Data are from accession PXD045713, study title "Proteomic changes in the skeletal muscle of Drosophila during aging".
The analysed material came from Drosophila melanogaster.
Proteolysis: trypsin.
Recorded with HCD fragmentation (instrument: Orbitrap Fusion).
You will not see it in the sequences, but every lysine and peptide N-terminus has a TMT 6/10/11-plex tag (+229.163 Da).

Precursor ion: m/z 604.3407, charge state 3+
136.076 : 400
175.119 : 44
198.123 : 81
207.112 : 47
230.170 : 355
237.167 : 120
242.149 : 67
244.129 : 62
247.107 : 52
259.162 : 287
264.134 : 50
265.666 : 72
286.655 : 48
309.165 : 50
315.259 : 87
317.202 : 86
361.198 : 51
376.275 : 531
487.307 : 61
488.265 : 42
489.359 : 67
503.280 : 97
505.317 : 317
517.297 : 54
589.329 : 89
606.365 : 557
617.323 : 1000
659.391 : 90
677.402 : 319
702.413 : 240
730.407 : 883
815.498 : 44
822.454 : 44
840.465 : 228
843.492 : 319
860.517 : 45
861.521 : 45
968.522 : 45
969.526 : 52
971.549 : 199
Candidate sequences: {"SWNLLQYATEK": 0.99}
Mods: only the fixed ones
Elemental formula: C78[13C]8H133N17[15N]2O23
Precursor error: -1.5 ppm
Share of listed intensity explained: 82%
Bond coverage: 10 of 10
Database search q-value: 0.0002
From protein: glutaminase (Gls, A1Z944)
Observed mass: 1810.000 Da
Peak labels: 136.076 imm. Y | 230.170 cleaved tag | 242.149 internal-LQ | 317.202 b1 | 376.275 y1 | 487.307 y2-H2O | 503.280 b2 | 505.317 y2 | 589.329 a3 | 606.365 y3 | 617.323 b3 | 659.391 y4-H2O | 677.402 y4 | 702.413 a4 | 730.407 b4 | 815.498 a5 | 822.454 y5-H2O | 840.465 y5 | 843.492 b5 | 968.522 y6 | 969.526 y6 isotope | 971.549 b6